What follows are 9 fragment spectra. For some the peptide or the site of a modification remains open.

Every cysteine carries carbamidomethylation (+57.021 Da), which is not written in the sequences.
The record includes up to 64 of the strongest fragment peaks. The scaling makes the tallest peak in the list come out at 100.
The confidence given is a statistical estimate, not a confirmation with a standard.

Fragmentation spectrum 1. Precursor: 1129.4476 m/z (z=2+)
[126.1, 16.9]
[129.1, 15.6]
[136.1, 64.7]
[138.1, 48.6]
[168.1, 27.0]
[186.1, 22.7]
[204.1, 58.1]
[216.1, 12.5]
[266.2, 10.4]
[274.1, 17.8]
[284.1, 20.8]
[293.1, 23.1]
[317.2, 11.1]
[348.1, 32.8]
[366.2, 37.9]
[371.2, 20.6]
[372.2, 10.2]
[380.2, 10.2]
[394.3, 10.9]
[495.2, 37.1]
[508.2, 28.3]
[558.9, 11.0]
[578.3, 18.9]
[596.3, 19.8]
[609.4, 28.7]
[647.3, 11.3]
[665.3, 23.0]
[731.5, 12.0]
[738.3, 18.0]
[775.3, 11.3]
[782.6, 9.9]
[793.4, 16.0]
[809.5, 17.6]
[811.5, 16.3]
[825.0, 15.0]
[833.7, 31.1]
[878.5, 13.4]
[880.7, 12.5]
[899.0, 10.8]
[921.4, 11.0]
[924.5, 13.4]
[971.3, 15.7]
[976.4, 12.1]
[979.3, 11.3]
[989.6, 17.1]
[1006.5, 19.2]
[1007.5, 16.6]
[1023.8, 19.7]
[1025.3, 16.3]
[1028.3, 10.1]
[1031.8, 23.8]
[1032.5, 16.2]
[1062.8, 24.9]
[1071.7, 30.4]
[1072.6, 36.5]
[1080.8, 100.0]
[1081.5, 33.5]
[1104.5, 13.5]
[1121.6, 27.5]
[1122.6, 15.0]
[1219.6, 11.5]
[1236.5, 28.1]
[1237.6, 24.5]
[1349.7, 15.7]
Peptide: DSYETSQLDDQS(+79.97)AETHSHK [almost certain]
Modifications: phosphorylation on S12
Molecular formula: C88H133N26O42P
Cleavages seen: 15 of 18
Order taken from the database: S2-Y3, S6-Q7, H18-K19
Labelled peaks: 129.1 y1-H2O+, 136.1 immonium Y, 266.2 y2-H2O+, 284.1 y2+, 348.1 b3-H2O+, 366.2 b3+, 371.2 y3+, 495.2 b4+, 508.2 y4+, 578.3 b5-H2O+, 596.3 b5+, 609.4 y5+, 665.3 b6-H2O+, 738.3 y6+, 793.4 b7-H2O+, 809.5 y7+, 811.5 b7+, 833.7 y15-H3PO4++, 878.5 y8-H3PO4+, 924.5 b8+, 976.4 y8+, 1006.5 y9-H3PO4+, 1071.7 y18++, 1080.8 precursor-H3PO4++, 1104.5 y9+, 1121.6 y10-H3PO4+, 1122.6 y10-H3PO4+ iso1, 1219.6 y10+, 1236.5 y11-H3PO4+, 1237.6 y11-H3PO4+ iso1, 1349.7 y12-H3PO4+

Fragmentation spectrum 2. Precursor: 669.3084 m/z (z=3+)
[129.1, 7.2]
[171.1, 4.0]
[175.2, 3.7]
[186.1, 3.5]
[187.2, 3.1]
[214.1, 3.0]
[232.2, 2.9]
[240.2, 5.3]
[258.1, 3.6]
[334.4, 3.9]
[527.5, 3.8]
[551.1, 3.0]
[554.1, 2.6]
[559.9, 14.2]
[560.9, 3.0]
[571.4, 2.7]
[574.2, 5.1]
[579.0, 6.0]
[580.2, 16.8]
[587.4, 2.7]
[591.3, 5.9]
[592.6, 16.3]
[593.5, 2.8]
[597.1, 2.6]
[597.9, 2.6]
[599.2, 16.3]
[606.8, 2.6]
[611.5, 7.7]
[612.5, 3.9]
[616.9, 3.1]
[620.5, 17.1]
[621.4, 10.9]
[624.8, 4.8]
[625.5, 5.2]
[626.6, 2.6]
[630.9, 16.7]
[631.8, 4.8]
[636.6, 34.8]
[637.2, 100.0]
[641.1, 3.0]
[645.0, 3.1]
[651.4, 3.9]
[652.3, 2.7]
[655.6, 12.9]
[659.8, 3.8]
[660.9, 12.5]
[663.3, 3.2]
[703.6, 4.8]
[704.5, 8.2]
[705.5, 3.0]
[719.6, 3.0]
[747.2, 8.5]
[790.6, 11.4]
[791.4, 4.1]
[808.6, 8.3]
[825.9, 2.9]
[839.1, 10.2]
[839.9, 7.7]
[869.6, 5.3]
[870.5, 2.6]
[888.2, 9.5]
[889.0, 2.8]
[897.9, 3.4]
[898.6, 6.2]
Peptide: LGSASSSHGSIQES(+79.97)HKASR [about even]; LGSASSSHGSIQESHKAS(+79.97)R [about even]; LGSASSSHGS(+79.97)IQESHKASR [less likely]
The doubt is over which residue is modified.
Labelled peaks, taking the likeliest candidate: 171.1 b2+, 175.2 y1+, 258.1 b3+, 580.2 y5-H2O+ or y17-H3PO4+++, 591.3 y11-H3PO4++, 599.2 y18-H3PO4+++, 636.6 precursor-H3PO4+++, 747.2 y14-H3PO4++ or y6-H2O+, 790.6 y15-H3PO4++, 825.9 y16-H3PO4++, 839.1 y15++, 869.6 y17-H3PO4++

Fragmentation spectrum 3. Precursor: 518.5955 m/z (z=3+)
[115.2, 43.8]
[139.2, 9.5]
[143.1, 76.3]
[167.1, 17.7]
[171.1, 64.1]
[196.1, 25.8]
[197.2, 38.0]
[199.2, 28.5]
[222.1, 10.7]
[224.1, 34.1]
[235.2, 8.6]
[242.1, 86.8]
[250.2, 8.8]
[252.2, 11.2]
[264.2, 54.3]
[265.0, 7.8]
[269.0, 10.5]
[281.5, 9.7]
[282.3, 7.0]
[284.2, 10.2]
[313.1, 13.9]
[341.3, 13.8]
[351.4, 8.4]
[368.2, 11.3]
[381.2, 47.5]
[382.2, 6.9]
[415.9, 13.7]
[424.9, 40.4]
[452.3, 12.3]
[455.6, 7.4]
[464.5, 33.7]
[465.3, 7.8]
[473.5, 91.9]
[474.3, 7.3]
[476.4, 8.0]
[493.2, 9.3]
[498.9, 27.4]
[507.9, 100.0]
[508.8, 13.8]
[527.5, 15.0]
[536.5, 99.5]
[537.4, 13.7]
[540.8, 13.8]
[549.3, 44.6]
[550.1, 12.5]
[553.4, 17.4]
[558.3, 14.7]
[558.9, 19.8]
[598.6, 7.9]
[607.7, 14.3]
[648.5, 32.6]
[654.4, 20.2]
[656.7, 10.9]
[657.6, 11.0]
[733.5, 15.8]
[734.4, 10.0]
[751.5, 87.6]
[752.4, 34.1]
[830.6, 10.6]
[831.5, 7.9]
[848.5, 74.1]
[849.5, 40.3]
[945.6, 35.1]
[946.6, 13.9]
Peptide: AAVVTS(+79.97)PPPTTAPHK [highly likely]
Modifications: phosphorylation on S6
Molecular formula: C66H109N18O23P
Cleavages seen: 11 of 14
Order taken from the database: T5-S6, H14-K15
Labelled peaks: 115.2 a2+, 143.1 b2+, 242.1 b3+, 284.2 y2+, 341.3 b4+, 381.2 y3+, 382.2 y3+ iso1, 415.9 y8-H2O++, 424.9 y8++, 452.3 y4+, 473.5 y9++, 507.9 y10-H3PO4++, 553.4 y5+, 558.3 y11-H3PO4++, 654.4 y6+, 656.7 y12++, 751.5 y7+, 752.4 y7+ iso1, 848.5 y8+, 849.5 y8+ iso1, 945.6 y9+, 946.6 y9+ iso1

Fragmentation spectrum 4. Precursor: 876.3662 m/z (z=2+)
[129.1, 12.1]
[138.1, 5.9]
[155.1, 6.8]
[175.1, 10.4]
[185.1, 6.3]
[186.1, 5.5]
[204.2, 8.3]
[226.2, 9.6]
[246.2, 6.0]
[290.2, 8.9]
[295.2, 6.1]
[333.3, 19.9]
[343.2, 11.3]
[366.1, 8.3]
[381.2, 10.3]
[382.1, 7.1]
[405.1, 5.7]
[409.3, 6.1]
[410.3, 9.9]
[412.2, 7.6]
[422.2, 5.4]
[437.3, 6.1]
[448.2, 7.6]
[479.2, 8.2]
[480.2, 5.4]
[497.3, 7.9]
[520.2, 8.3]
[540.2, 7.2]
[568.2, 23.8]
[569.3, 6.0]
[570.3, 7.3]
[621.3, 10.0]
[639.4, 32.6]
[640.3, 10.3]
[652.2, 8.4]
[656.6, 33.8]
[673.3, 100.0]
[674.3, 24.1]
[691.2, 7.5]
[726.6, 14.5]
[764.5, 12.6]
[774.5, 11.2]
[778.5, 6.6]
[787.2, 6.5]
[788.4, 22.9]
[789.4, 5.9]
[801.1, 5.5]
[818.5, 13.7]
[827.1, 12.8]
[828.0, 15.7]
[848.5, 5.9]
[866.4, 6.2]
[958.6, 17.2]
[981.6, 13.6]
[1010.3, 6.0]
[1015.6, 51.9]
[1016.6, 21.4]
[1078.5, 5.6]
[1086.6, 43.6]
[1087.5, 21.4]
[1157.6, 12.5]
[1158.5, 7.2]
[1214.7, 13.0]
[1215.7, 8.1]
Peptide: DSAS(+79.97)PGAAGGLDPQDSAR [highly likely]; DS(+79.97)ASPGAAGGLDPQDSAR [less likely]
The doubt is over which residue is modified.
Modifications: phosphorylation on S4
Molecular formula: C66H107N22O32P
Cleavages seen: 10 of 17
Order taken from the database: D1-S4, G10-L11, P13-Q14, S16-R18
Labelled peaks, taking the likeliest candidate: 175.1 y1+ or a2+, 185.1 b2-H2O+, 333.3 y3+, 343.2 b4-H3PO4+, 448.2 y4+, 497.3 b6-H3PO4+, 520.2 b5-H2O+, 568.2 b7-H3PO4+, 569.3 b7-H3PO4+ iso1, 570.3 y12-H2O++, 639.4 b8-H3PO4+, 640.3 b8-H3PO4+ iso1, 656.6 y14++, 673.3 y6+, 674.3 y6+ iso1, 726.6 y16-H3PO4++, 788.4 y7+, 789.4 y7+ iso1, 866.4 b11-H3PO4+, 958.6 y9+, 981.6 b12-H3PO4+, 1015.6 y10+, 1016.6 y10+ iso1, 1078.5 b13-H3PO4+, 1086.6 y11+, 1087.5 y11+ iso1, 1157.6 y12+, 1214.7 y13+, 1215.7 y13+ iso1

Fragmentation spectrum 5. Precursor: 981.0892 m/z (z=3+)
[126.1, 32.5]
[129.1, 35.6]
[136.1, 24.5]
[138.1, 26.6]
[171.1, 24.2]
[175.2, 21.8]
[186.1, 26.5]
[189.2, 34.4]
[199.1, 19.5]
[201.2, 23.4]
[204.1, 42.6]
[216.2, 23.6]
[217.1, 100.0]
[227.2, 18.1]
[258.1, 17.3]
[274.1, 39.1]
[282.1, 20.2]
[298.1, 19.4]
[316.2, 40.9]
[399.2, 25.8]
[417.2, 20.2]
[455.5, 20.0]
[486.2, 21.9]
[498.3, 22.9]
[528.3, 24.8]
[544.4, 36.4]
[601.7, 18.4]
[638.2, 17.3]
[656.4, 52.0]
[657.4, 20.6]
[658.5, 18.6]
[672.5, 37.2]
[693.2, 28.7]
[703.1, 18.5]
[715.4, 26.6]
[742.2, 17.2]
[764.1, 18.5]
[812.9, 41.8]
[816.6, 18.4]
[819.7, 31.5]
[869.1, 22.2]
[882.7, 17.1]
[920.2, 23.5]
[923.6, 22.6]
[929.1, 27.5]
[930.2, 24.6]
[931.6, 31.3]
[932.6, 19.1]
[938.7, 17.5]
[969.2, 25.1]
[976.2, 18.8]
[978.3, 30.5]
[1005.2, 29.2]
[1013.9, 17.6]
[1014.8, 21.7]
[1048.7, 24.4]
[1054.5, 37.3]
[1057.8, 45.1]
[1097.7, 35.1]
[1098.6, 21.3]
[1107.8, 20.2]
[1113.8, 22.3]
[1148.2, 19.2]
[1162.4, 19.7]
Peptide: unidentified

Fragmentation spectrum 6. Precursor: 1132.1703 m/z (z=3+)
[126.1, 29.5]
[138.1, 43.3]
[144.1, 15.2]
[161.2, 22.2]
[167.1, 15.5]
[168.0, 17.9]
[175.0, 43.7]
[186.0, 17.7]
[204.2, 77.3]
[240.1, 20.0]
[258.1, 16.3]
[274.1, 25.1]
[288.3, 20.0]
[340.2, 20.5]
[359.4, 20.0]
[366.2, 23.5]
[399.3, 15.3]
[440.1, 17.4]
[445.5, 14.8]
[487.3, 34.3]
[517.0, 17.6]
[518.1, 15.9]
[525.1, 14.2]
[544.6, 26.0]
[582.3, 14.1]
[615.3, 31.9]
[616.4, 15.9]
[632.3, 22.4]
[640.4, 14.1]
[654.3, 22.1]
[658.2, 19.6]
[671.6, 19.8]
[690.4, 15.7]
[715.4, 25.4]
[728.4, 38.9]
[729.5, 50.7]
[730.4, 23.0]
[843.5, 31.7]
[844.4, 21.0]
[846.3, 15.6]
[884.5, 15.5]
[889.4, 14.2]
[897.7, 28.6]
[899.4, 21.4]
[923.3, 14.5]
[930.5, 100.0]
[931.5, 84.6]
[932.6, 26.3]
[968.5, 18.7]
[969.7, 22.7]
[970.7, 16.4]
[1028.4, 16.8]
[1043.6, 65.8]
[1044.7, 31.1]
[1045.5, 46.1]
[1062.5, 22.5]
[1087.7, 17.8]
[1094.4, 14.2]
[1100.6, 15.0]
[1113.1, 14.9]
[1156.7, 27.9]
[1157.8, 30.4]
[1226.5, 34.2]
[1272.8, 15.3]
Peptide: TSSGS(+79.97)DTDIYSFHSATEQEDLLSDIQQAIR [less likely]; TS(+79.97)SGSDTDIYSFHSATEQEDLLSDIQQAIR [less likely]; TSS(+79.97)GSDTDIYSFHSATEQEDLLSDIQQAIR [less likely]; TSSGSDT(+79.97)DIYSFHSATEQEDLLSDIQQAIR [less likely]
The doubt is over which residue is modified.
Labelled peaks, taking the likeliest candidate: 161.2 a2+, 175.0 y1+, 258.1 b3-H2O+, 288.3 y2+, 359.4 y3+, 487.3 y4+, 615.3 y5+, 616.4 y5+ iso1, 728.4 y6+, 843.5 y7+, 844.4 y7+ iso1, 846.3 b9-H3PO4+, 930.5 y8+, 1043.6 y9+, 1044.7 y9+ iso1, 1062.5 b19++, 1156.7 y10+, 1226.5 y21++

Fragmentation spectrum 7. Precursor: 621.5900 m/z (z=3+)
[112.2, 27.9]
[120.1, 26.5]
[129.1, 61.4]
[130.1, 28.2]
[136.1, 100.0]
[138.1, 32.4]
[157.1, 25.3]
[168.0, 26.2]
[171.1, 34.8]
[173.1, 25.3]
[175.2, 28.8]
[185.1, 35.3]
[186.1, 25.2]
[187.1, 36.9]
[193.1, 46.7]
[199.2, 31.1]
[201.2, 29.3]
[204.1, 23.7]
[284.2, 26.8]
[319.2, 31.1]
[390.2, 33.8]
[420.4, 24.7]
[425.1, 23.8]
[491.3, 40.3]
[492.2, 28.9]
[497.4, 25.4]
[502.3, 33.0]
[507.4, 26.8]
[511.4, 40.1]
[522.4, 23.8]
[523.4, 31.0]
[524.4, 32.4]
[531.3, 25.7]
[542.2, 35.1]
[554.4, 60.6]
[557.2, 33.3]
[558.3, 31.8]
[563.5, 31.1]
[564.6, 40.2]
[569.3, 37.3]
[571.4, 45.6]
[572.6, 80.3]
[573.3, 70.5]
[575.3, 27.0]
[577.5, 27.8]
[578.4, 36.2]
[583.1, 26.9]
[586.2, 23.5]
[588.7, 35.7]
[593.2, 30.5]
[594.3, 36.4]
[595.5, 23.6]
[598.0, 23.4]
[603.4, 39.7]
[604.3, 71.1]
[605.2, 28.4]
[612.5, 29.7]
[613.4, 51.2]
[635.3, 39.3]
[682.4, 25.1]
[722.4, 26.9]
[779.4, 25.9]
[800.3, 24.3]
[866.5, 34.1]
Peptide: GYYS(+79.97)PYSVSGSGSTAGSR [more likely than not]; GYYSPYS(+79.97)VSGSGSTAGSR [less likely]; GYYSPYSVS(+79.97)GSGSTAGSR [less likely]
The doubt is over which residue is modified.
Labelled peaks, taking the likeliest candidate: 136.1 immonium Y, 157.1 y1-H2O+, 175.2 y1+, 193.1 a2+, 319.2 y3+, 390.2 y4+, 491.3 y5+, 522.4 b10-H3PO4++, 571.4 b10++, 578.4 y6+, 594.3 b12-H3PO4++, 635.3 y7+, 722.4 y8+, 779.4 y9+, 800.3 b7-H3PO4+, 866.5 y10+

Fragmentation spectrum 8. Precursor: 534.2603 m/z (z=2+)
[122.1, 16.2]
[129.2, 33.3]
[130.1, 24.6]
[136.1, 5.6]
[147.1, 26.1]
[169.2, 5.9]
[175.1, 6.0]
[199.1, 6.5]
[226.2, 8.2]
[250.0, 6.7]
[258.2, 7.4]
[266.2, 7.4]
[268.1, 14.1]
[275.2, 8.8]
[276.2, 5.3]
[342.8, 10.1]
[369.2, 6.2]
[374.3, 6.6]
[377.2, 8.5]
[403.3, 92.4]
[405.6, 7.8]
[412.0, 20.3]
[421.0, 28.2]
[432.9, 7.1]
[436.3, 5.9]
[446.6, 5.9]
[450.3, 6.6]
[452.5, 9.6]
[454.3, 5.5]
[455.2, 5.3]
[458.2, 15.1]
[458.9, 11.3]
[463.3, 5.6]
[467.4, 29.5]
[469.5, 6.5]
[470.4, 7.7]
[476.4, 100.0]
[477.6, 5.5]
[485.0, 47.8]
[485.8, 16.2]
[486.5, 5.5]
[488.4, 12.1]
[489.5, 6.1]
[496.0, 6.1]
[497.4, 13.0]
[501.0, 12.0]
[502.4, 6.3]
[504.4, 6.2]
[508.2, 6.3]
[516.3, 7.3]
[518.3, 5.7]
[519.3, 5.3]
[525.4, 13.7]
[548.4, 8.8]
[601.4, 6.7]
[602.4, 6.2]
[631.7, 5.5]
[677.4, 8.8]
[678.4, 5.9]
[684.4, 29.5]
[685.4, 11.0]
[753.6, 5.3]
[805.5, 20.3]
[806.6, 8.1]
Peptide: unassigned

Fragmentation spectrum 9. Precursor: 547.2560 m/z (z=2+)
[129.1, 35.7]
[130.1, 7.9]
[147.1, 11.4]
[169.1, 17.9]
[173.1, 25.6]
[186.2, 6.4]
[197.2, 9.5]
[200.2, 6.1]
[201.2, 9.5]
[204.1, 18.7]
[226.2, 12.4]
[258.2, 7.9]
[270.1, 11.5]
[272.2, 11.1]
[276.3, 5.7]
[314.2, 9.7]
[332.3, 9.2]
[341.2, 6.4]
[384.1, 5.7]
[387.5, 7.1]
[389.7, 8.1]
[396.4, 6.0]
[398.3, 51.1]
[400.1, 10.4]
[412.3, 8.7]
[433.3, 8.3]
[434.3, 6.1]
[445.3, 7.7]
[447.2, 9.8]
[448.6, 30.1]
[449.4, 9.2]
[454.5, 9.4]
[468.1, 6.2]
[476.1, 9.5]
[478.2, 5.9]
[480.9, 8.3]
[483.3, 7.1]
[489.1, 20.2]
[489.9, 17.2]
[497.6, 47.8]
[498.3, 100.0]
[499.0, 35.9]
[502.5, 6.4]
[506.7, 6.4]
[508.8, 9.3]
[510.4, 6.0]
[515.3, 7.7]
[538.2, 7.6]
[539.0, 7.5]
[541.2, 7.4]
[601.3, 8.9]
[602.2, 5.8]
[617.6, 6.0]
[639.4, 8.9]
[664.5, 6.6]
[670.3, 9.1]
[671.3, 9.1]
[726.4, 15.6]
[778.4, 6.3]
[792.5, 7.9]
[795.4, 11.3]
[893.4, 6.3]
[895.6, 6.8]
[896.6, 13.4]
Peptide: VQVPNGS(+79.97)NAK [highly likely]
Modifications: phosphorylation on S7
Molecular formula: C42H73N14O18P
Cleavages seen: 3 of 9
Order taken from the database: V1-P4, N5-S7, N8-A9
Labelled peaks: 129.1 y1-H2O+, 147.1 y1+, 201.2 y2-NH3+, 314.2 y3-H2O+, 332.3 y3+, 396.4 a4+, 448.6 y9-H3PO4++, 498.3 precursor-H3PO4++, 510.4 a5+, 664.5 b7-H3PO4+, 670.3 y6+, 778.4 b8-H3PO4+, 896.6 y9-H3PO4+

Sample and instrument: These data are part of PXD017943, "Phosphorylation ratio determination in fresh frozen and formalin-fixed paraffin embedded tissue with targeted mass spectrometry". Sampled organism(s): Homo sapiens. Recorded on Orbitrap Fusion Lumos. Fragment m/z values are accurate only to about 0.5.